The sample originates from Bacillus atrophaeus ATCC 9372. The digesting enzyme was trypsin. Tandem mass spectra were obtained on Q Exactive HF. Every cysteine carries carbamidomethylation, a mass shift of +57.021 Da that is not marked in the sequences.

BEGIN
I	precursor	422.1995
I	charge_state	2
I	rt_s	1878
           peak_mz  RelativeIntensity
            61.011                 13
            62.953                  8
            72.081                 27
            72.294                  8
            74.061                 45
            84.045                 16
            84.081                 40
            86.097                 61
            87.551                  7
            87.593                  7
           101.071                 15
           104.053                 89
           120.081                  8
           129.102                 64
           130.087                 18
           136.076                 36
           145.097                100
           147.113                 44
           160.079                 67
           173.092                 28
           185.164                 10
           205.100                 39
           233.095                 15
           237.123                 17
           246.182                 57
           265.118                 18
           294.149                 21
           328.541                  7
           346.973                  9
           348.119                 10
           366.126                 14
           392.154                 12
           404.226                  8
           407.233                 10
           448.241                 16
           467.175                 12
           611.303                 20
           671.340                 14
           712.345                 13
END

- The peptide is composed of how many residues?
  Number of residues: 7.

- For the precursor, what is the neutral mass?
  842.384 Da, obtained as 2 × (m/z − 1.00728).

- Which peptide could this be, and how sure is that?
  1. MTYSDVK [0.99]

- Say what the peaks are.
  72.08 is immonium V | 74.06 is immonium T | 84.08 is immonium K-NH3 | 104.05 is immonium M | 129.10 is y(1)-H2O | 130.09 is y(1)-NH3 | 136.08 is immonium Y | 147.11 is y(1) | 205.10 is a(2) | 233.10 is b(2) | 246.18 is y(2) | 348.12 is int YSD-H2O | 366.13 is int YSD | 448.24 is y(4) | 467.18 is int TYSD | 611.30 is y(5) | 712.35 is y(6)

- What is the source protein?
  Ribonuclease R (rnr, A0ABM5M0Y5), residues 369 to 375.

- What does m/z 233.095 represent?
  You are looking at b(2) at m/z 233.095, which corresponds to the first 2 residues (MT), charge 1+.

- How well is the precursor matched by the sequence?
  The error is 0.0 ppm relative to the theoretical m/z of 422.1995.